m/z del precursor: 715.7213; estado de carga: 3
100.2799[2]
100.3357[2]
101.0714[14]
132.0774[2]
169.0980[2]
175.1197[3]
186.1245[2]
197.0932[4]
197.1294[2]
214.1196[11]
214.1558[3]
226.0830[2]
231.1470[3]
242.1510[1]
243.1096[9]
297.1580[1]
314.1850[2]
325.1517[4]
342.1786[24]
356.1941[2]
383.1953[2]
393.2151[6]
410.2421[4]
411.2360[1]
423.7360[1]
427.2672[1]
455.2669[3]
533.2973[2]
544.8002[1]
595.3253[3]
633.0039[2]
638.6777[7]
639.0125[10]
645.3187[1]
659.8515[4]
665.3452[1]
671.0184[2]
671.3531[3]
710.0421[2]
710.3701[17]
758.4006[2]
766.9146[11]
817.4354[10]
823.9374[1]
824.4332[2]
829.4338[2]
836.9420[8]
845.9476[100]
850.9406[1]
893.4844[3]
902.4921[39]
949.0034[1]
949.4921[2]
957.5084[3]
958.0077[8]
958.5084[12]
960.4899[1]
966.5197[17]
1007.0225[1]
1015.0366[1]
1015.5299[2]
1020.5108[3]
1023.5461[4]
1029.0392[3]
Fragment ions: none
Candidates: no peptide assigned

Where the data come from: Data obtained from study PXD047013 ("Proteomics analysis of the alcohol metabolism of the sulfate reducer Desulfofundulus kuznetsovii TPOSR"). Organism of origin: Desulfofundulus sp. TPOSR. Experimental condition: strain: TPOSR (DSM 110707); genome: GCF_011393055.1; material: cells; treatment: lactate (20 mM) as electron donor; time: mid-exponential phase. Protease: trypsin. Which instrument and fragmentation? Orbitrap Exploris 480 and HCD.